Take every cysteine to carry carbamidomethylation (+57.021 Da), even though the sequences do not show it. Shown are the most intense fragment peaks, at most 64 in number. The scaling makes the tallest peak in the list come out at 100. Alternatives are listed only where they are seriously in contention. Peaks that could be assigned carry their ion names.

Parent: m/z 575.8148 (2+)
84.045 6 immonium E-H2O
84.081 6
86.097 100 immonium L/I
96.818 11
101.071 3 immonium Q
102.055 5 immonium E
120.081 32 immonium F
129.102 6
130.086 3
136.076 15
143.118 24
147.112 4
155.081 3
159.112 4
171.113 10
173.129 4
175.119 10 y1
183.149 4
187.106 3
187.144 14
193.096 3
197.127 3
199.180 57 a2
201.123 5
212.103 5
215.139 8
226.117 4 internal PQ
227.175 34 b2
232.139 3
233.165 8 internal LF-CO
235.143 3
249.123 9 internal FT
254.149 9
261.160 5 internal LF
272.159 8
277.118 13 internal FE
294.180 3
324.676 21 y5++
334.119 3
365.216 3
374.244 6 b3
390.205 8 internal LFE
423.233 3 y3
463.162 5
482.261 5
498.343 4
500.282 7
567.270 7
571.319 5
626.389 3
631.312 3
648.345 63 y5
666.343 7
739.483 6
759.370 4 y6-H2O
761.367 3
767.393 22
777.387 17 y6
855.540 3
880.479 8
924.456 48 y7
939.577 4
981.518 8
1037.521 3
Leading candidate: LLFEPQFTR
Confidence: confident
PTMs: none
Molecular formula: C55H83N13O14
Calculated mass: 1149.6182 Da
Matched intensity: 63%
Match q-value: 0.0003
Observed mass: 1149.615 Da

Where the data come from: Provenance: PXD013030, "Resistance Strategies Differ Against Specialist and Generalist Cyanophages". Conditions of this sample: organism: Synechococcus; treatment: uninfected. Enzymatic digestion was performed using trypsin. Run on Q Exactive, fragmented with HCD.